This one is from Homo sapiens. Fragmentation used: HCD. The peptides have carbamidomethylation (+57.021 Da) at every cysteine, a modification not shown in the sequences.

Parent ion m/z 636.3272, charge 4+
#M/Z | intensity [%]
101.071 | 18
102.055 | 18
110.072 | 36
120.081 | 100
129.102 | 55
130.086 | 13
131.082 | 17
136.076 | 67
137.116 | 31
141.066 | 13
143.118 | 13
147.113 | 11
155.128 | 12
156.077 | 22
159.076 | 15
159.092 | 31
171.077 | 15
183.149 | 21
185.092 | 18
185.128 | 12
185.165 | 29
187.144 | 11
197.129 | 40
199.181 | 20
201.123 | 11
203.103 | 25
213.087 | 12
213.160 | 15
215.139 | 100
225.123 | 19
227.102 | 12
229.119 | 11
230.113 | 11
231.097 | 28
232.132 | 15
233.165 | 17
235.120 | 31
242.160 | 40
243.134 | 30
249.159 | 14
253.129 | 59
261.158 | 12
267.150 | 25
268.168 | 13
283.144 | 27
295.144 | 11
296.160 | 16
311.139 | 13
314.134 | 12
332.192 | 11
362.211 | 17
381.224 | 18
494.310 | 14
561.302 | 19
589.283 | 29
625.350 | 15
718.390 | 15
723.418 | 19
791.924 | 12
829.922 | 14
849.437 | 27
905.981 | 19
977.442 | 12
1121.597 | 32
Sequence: ELASTTQ[Deamidated]IDFWKPDSVTQIKPH - possible, 50% or ELASTTQIDFWKPDSVTQIKPH via the M+1 peak - possible, 50%
The 1 Da shift has two readings: isotope or deamidation.
From protein: Carboxypeptidase B (CPB1, P15086) | Measured neutral mass: 2541.280 Da
Annotation (best match):
101.071 imm. Q
102.055 a1
110.072 imm. H
120.081 imm. F
131.082 int AS-CO
141.066 int AS-H2O
156.077 y1
159.076 int AS
159.092 imm. W
185.092 int PD-CO
185.128 int LA
201.123 int VT
203.103 int TT
213.087 int PD
215.139 a2
225.123 b2-H2O
229.119 int ID
230.113 int TQ
231.097 int TQ[Deamidated]
235.120 y2-H2O
243.134 b2
253.129 y2
296.160 b3-H2O
362.211 y6²⁺
381.224 y3
494.310 y4
561.302 y10²⁺
625.350 y11²⁺
718.390 y12²⁺
723.418 y6
791.924 y13²⁺
849.437 y14²⁺
905.981 y15²⁺
1121.597 y10